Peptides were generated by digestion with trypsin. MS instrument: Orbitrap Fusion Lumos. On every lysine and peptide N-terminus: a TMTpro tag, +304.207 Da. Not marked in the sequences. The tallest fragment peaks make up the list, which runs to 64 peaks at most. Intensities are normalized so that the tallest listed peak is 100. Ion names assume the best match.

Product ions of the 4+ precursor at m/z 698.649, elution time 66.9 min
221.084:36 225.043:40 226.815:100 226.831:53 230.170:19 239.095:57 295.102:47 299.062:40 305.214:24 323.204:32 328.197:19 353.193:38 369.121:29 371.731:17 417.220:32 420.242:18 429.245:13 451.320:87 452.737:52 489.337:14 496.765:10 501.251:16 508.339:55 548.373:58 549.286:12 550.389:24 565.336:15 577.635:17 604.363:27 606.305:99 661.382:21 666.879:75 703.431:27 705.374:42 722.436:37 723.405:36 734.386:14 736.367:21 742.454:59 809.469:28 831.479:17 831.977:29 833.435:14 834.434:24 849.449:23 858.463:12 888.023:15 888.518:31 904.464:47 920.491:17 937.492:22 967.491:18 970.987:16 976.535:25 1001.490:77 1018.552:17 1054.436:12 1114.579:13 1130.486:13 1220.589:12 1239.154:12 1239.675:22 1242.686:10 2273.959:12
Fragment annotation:
451.320	y1 +K
508.339	y2 +G
323.204	y3 2+ +H
742.454	y4 +P
371.731	y4 2+
831.479	y10 2+
888.023	y11 2+ +I
420.242	b1 +N[Deamidated]
606.305	b3 +AD
705.374	b4 +V
833.435	b5 +Q
904.464	b6 +A
305.214	whole tag
831.977	y10 2+ 13C
888.518	y11 2+ 13C
Sequence: N[Deamidated]ADVQAIISADKDVPHGK
How sure: 0.98
Modified residues: deamidation on N1; Chemical formula: C104[13C]21H206N26[15N]6O38; Explained intensity: 30%; Bonds covered: 11 of 17; Precursor neutral mass: 2790.567 Da; Residues whose order the peaks leave open: A2-D3, S9-V14